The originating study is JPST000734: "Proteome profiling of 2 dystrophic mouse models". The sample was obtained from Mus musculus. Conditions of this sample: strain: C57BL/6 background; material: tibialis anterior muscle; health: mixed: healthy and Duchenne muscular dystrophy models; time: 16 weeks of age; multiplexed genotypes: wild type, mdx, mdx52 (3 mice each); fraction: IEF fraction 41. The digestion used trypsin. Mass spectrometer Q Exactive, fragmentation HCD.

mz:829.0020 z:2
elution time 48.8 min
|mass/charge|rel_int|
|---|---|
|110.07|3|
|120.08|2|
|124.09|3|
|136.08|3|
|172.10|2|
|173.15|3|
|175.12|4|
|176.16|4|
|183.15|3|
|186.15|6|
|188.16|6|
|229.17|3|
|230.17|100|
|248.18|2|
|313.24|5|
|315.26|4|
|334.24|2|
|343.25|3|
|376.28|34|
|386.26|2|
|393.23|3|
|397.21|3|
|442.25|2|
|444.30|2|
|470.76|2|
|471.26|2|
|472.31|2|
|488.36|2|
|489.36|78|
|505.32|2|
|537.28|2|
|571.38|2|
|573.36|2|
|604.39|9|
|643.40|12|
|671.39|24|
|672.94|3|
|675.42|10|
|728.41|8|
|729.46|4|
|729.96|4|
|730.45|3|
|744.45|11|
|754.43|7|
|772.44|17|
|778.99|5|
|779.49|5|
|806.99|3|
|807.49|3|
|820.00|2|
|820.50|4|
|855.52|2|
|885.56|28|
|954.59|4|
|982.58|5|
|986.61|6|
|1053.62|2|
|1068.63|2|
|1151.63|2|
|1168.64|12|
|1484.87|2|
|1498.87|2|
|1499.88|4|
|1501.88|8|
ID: [TMT6plex]-VNK[Succinyl]TPIADLK[TMT6plex]
Assignment confidence: probable
Calculated mass: 1655.9864 Da
Share of listed intensity explained: 72%
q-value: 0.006
Protein match: Titin (Ttn, A2ASS6)
Position in protein: 19541-19550
Taxon: Mus musculus
Precursor neutral mass: 1655.989 Da
Order not shown by the fragments: V1-K3, P5-I6
Marked peaks:
  376.28 y1
  489.36 y2
  604.39 y3
  675.42 y4
  885.56 y6
  986.61 y7
  671.39 b3
  772.44 b4
  982.58 b6
  1053.62 b7
  1168.64 b8
  754.43 b4-18
  643.40 a3
  744.45 a4
  954.59 a6
  820.00 prec-18^2+
  397.21 internal PIAD
  230.17 tag ion
  820.50 prec-18^2+ 13C